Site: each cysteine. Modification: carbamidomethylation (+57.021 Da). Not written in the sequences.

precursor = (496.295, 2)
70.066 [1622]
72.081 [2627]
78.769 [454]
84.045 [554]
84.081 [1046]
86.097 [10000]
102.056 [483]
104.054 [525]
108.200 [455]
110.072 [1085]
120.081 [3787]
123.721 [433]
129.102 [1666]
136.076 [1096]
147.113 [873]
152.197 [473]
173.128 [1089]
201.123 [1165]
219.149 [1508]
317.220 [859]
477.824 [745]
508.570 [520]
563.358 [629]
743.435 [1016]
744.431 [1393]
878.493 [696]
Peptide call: LSDIFVIGK (prob. 0.98)
Calculated monoisotopic mass: 990.5750 Da; Neutral mass: 990.575 Da; Residues the ladder does not order: D3-I4, F5-V6, I7-G8
Fragment annotation: 72.081 imm. V, 84.081 imm. K-NH3, 86.097 imm. L/I, 120.081 imm. F, 129.102 y1-H2O, 147.113 y1, 173.128 a2, 201.123 b2, 317.220 y3, 563.358 y5, 878.493 y8

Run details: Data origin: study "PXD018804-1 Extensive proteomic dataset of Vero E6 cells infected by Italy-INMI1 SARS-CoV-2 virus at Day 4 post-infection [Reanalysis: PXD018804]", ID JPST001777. The sample: organism: Chlorocebus sabaeus and SARS-CoV-2; strain: Vero E6 cells; virus isolate Italy-INMI1; material: cells; treatment: SARS-CoV-2 infection; dose: multiplicity of infection 0.01; time: 4 days post-infection. Proteins were digested with trypsin. Source instrument: Q Exactive HF.